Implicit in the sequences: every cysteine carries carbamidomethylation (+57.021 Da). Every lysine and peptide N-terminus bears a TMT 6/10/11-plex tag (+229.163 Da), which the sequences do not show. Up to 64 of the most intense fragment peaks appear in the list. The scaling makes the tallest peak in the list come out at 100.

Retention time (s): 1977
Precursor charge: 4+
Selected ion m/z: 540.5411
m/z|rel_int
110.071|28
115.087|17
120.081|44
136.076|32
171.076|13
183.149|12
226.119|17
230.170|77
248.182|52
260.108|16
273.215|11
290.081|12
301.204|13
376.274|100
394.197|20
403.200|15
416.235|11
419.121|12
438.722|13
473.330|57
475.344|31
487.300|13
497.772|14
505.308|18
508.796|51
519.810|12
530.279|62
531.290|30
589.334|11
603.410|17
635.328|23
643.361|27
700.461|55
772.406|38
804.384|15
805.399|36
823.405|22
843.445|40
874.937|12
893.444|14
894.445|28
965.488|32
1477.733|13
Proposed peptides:
* GENLEAVVCEEPQVK (0.99)
Mods: only the fixed ones
Formula: C87[13C]8H157N21[15N]2O31S
Monoisotopic mass: 2158.1346 Da
Mass error: +0.3 ppm
From protein: CD99 antigen-like protein 2 (CD99L2, Q8TCZ2)
Species: Homo sapiens
Labelled peaks:
230.170  whole tag
376.274  y1
416.235  b2
419.121  internal-CEE
475.344  y2
530.279  b3
603.410  y3
643.361  b4
700.461  y4
772.406  b5
843.445  b6

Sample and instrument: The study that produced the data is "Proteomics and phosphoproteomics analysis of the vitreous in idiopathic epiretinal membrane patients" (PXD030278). The specimen is from Homo sapiens. Sample details: material: vitreous humor. The sample was digested using trypsin. Measured on Orbitrap Exploris 480 (HCD).